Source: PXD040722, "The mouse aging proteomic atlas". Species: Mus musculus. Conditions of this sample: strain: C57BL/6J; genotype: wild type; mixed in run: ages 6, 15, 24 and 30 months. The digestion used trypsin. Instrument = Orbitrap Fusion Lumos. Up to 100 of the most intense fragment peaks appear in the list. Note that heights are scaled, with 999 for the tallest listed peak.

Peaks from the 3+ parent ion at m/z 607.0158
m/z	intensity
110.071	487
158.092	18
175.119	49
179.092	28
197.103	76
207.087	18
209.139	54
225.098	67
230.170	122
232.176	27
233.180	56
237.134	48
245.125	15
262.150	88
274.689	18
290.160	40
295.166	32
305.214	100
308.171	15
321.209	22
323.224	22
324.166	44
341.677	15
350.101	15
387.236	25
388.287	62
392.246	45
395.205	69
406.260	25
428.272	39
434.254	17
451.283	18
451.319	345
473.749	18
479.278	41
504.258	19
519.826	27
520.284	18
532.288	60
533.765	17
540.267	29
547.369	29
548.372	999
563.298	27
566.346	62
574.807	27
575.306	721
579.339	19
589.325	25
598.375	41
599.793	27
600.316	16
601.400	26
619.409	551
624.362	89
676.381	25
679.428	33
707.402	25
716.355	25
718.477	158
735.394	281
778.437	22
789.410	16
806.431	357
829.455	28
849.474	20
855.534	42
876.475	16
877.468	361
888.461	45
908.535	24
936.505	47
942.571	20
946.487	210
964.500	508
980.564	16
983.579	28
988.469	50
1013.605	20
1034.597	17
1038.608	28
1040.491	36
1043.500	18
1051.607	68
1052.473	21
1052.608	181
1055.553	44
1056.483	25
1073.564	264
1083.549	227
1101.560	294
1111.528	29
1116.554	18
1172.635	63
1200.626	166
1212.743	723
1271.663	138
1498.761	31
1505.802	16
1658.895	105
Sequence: (tmtpro)-SSQQAASHVAPK(tmtpro)
Confidence in the match: 99%
Mods: a TMTpro tag on the N-terminus and a TMTpro tag on K12
Calculated mass: 1818.0245 Da
Share of listed intensity explained: 64%
Bonds covered: 10 of 11
Protein: Ceruloplasmin (Cp, Q61147)
Protein positions: 496-507
Organism: Mus musculus
Residues the ladder does not order: none
Fragment annotation: {"110.071": "imm H", "197.103": "int SH-CO", "207.087": "int SH-H2O", "209.139": "int HV-CO", "225.098": "int SH", "237.134": "int HV", "274.689": "y2(2+)", "305.214": "intact tag", "308.171": "int HVA", "324.166": "int SHV", "392.246": "b1", "395.205": "int ASHV", "428.272": "y5(2+)", "451.283": "a2", "451.319": "y1", "479.278": "b2", "548.372": "y2", "579.339": "a3", "589.325": "b3-H2O", "601.400": "y3-H2O", "619.409": "y3", "707.402": "a4", "718.477": "y4", "735.394": "b4", "778.437": "a5", "789.410": "b5-NH3", "806.431": "b5", "849.474": "a6", "855.534": "y5", "877.468": "b6", "936.505": "a7", "942.571": "y6", "946.487": "b7-H2O", "964.500": "b7", "1013.605": "y7", "1073.564": "a8", "1083.549": "b8-H2O", "1101.560": "b8", "1172.635": "a9", "1200.626": "b9", "1271.663": "b10"}